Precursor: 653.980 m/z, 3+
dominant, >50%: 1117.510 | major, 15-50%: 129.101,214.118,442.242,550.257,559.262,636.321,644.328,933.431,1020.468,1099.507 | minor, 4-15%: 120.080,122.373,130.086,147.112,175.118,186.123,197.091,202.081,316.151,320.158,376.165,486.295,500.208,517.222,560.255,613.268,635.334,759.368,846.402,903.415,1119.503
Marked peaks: y1-H2O 129.101 | y1-NH3 130.086 | y1 147.112 | a2 186.123 | b2-NH3 197.091 | int. NS 202.081 | b2 214.118 | int. SLD 316.151 | y4 442.242 | y11-H2O²⁺ 550.257 | y11²⁺ 559.262 | y6 644.328 | y7 759.368 | y8 846.402 | y9 933.431 | y10 1020.468 | y11-H2O 1099.507 | y11 1117.510
Candidate peptides:
  VNSNSLDLPSSSDTTHASK	0.99
Modifications: none
Theoretical neutral mass: 1958.9181 Da
Backbone bonds with an ion: 9 of 18
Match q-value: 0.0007

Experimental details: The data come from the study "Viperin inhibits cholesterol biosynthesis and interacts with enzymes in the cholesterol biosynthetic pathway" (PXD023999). The sample derives from Homo sapiens. Conditions of this sample: strain: HEK293T; material: cells; genotype: 3x-FLAG-viperin overexpression; treatment: anti-FLAG pull-down; extract: anti-FLAG immunoprecipitation. Proteins were subjected to digestion with trypsin. Mass spectrometer Orbitrap Fusion, fragmentation HCD.